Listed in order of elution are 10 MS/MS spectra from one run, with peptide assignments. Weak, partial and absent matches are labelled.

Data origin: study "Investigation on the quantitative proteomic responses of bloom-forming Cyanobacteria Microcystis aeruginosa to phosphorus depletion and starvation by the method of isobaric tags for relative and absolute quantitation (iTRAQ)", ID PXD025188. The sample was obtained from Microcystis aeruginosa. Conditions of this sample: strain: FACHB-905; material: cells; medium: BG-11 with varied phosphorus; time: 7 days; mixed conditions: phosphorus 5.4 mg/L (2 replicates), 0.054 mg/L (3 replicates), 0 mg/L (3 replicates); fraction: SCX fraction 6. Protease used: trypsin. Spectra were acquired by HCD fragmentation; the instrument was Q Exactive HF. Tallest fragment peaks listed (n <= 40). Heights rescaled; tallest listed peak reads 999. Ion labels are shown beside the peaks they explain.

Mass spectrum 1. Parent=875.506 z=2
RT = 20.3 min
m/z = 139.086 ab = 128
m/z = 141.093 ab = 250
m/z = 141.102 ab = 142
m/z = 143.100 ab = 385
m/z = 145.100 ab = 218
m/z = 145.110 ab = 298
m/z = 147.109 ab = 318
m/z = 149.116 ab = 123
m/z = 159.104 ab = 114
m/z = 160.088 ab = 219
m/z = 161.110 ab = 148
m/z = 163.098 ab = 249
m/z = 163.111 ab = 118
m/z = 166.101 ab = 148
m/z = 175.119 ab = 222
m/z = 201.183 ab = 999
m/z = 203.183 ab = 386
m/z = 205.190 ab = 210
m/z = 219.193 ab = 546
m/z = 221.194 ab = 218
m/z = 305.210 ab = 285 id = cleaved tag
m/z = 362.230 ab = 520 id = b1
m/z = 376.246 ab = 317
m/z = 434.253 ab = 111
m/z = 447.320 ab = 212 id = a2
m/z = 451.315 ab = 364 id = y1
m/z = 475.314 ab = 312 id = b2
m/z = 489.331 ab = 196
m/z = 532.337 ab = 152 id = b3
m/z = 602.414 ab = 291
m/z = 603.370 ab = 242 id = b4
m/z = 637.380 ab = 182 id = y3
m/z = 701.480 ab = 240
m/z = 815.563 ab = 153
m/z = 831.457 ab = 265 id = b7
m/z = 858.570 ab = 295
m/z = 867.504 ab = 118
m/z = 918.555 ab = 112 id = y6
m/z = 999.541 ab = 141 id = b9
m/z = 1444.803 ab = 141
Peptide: [+304.2054]-GLGAGGNPAIGQ[+0.9840]K[+304.2054] as its M+1 isotope
Probability: 90%
Taxon: Microcystis aeruginosa

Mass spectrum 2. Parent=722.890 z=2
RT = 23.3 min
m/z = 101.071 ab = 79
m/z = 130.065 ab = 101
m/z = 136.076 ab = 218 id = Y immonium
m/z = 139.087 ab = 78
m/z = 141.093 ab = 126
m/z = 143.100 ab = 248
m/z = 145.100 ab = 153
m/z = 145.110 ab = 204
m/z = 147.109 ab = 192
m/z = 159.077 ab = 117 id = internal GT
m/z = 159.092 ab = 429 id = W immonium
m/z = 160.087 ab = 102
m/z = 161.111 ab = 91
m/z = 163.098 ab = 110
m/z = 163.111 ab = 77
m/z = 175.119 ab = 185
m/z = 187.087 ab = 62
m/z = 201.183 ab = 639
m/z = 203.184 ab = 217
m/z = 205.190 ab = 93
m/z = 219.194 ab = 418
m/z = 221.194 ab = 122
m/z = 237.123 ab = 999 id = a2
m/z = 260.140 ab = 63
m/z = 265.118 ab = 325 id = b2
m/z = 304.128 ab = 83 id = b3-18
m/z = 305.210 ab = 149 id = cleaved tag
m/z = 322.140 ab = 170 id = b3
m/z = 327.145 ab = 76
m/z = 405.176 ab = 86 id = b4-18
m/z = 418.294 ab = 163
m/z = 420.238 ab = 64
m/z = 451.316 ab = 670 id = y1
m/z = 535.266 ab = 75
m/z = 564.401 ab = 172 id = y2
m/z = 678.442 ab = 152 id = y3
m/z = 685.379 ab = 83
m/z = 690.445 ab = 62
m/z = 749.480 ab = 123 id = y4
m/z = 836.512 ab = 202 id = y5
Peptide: TYGTWSANIK[+304.2054]
Probability: 99%
Taxon: Microcystis aeruginosa

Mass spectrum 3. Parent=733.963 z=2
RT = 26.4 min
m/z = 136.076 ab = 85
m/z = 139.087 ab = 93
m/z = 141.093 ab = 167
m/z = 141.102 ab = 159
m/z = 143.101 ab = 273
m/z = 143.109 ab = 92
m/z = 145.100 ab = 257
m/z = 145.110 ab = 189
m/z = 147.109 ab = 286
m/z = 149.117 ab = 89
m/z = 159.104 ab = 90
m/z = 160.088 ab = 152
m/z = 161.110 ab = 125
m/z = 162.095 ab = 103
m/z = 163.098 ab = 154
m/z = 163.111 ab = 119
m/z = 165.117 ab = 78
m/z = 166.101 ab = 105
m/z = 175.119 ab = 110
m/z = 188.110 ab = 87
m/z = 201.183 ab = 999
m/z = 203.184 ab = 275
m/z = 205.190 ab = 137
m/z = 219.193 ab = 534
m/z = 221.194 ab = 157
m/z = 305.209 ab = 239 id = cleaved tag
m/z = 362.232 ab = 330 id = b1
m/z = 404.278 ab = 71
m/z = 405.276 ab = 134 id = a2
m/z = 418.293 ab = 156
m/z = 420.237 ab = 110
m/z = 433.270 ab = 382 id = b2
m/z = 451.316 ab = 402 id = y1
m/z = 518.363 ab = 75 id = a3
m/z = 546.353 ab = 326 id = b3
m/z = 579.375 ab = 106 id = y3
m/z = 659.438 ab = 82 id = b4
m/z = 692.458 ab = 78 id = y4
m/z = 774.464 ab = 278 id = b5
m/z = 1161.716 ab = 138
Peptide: [+304.2054]-GALIDIGAK[+304.2054] as its M+1 isotope
Probability: 99%
Taxon: Microcystis aeruginosa

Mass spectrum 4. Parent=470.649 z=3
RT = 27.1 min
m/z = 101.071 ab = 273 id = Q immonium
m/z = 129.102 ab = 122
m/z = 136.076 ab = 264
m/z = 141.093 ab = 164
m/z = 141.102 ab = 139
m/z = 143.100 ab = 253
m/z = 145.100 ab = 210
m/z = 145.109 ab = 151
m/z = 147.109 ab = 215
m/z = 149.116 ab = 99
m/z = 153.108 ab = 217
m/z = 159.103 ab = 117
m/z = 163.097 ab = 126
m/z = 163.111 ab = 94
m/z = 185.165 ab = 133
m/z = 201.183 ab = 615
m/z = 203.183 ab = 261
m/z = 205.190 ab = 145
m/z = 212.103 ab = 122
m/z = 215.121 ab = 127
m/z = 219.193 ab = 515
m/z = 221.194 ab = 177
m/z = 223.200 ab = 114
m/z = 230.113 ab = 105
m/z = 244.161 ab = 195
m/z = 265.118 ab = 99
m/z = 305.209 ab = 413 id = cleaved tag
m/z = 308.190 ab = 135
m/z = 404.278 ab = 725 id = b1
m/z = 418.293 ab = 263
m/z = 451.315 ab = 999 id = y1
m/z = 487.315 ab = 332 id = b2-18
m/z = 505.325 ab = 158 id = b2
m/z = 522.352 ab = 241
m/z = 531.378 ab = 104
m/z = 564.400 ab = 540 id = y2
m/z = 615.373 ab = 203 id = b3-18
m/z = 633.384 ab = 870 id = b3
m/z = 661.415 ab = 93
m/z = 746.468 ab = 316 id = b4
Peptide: [+304.2054]-VTQLVLK[+304.2054] as its M+1 isotope
Probability: 99%
Taxon: Microcystis aeruginosa

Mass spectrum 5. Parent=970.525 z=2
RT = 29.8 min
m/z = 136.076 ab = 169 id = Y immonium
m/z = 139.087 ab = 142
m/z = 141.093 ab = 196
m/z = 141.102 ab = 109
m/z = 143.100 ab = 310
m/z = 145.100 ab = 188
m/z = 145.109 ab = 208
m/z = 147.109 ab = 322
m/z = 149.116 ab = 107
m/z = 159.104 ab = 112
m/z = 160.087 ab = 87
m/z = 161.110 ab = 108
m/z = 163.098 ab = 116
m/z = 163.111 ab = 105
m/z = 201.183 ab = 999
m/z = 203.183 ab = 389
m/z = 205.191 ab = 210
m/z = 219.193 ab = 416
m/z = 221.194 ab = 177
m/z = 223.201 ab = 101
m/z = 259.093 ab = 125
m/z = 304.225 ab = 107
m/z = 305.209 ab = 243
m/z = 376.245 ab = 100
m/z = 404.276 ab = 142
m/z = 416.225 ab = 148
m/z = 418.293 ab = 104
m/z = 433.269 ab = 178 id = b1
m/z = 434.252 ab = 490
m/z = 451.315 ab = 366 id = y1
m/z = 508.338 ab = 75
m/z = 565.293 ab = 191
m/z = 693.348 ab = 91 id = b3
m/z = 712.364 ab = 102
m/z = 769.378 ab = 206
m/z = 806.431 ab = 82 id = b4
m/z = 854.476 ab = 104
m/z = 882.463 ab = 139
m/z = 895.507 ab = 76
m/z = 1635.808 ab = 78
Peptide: [+304.2054]-QMELIGGYYEK[+304.2054] as its M+1 isotope
Probability: 50%

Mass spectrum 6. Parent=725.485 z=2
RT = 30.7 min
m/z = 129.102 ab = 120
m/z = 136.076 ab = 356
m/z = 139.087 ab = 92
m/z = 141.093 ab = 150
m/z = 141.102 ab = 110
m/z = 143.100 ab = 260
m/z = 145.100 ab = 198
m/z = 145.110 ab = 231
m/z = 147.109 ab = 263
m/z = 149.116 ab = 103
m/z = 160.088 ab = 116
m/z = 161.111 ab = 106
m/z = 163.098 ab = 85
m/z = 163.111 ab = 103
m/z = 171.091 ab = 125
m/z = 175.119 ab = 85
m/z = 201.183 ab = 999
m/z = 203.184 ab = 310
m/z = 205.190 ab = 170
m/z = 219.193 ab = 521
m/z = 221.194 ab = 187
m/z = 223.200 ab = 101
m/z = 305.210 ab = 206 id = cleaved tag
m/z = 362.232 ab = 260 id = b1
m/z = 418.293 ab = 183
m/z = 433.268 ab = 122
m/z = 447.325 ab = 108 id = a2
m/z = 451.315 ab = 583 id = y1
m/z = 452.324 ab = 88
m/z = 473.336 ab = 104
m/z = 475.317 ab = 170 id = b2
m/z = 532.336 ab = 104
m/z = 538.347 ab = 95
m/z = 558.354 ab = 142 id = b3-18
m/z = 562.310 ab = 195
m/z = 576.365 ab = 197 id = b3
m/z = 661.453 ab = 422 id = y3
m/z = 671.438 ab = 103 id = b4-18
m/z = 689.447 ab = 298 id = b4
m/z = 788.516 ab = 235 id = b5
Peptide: [+304.2054]-GLTLVPLK[+304.2054] as its M+1 isotope
Probability: 99%
Taxon: Microcystis aeruginosa

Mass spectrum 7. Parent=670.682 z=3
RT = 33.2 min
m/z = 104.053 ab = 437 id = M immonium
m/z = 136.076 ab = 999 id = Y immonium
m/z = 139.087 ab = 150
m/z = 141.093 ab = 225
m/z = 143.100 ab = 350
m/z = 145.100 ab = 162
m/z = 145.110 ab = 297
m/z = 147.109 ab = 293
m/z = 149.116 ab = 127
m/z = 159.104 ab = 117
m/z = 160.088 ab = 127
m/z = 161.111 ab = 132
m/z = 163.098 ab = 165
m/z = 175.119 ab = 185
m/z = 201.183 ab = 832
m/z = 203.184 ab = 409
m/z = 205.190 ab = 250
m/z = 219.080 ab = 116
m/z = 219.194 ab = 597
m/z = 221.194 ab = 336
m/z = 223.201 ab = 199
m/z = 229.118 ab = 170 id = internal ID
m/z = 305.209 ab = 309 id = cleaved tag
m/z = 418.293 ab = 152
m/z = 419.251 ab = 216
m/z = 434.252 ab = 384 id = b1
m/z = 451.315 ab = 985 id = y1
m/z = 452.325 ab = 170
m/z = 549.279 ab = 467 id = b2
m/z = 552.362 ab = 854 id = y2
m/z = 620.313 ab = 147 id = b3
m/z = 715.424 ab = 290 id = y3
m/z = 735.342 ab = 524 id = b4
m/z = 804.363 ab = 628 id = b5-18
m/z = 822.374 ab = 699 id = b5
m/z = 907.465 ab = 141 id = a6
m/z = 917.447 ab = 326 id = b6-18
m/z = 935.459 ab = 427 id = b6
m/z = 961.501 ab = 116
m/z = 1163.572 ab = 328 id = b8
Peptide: [+304.2054]-EDADSLIDMYTK[+304.2054] as its M+1 isotope
Probability: 99%
Taxon: Microcystis aeruginosa

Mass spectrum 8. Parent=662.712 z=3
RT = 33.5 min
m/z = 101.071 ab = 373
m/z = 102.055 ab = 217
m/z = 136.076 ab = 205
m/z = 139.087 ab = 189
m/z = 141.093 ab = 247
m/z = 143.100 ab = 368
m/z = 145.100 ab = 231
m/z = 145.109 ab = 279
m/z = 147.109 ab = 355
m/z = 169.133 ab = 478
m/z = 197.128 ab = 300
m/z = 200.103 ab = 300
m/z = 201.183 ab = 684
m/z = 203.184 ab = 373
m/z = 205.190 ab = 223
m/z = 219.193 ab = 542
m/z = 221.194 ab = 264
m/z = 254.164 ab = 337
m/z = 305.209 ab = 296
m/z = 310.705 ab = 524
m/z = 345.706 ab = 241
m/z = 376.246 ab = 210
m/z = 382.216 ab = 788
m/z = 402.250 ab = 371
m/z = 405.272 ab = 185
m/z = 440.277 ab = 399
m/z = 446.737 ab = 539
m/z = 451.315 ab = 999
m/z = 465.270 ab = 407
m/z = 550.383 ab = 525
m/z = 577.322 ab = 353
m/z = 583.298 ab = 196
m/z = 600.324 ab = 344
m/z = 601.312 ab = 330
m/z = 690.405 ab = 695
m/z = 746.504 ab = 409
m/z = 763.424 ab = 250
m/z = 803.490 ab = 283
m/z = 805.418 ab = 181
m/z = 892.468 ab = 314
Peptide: no reliable match

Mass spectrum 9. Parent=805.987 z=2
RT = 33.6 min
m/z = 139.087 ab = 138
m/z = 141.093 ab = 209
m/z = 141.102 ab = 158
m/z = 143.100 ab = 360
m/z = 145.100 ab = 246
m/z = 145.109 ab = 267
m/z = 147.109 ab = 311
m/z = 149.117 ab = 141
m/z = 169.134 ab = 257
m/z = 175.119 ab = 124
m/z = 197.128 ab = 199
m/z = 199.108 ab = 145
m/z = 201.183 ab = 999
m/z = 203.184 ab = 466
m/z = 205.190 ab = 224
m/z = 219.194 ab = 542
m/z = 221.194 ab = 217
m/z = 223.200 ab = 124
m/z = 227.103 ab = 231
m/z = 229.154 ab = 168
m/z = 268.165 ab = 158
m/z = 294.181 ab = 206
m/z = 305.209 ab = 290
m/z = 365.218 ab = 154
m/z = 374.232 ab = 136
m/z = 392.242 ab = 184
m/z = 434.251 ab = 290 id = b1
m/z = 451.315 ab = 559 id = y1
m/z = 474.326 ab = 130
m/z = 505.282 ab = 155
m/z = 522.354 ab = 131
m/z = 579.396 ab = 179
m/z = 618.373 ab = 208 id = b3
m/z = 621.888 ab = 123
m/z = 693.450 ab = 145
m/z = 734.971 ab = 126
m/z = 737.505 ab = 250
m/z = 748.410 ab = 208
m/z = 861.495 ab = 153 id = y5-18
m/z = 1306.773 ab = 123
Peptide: [+304.2054]-EALLEAVEK[+304.2054] as its M+1 isotope
Probability: 25%
Not ruled out: [+304.2054]-GEIRTLDAK[+304.2054], probability 10%

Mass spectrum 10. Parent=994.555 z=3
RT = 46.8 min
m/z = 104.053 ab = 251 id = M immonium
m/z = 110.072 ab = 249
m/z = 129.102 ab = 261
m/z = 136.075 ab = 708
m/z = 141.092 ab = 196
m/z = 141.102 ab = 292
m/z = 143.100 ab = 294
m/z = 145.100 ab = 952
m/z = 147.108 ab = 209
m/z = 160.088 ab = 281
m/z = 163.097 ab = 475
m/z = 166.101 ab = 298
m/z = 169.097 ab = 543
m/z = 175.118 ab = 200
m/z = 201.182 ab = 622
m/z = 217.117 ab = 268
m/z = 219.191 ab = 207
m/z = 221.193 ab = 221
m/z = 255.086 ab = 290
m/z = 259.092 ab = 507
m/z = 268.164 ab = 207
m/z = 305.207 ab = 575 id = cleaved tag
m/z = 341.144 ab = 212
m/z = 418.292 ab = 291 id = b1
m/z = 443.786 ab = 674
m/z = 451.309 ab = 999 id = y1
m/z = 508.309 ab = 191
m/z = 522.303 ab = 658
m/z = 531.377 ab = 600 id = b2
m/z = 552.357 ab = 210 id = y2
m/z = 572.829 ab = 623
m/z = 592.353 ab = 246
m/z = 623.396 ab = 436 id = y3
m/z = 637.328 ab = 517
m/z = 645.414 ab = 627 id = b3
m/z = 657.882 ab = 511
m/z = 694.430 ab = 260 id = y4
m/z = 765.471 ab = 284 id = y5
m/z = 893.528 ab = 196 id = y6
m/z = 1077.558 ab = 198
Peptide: [+304.2054]-LINPNSMESILVAEGTLQAAATK[+304.2054] as its M+2 isotope
Probability: 60%
Not ruled out: [+304.2054]-LINPN[+0.9840]SMESILVAEGTLQAAATK[+304.2054] as its M+1 isotope, probability 30%
Taxon: Microcystis aeruginosa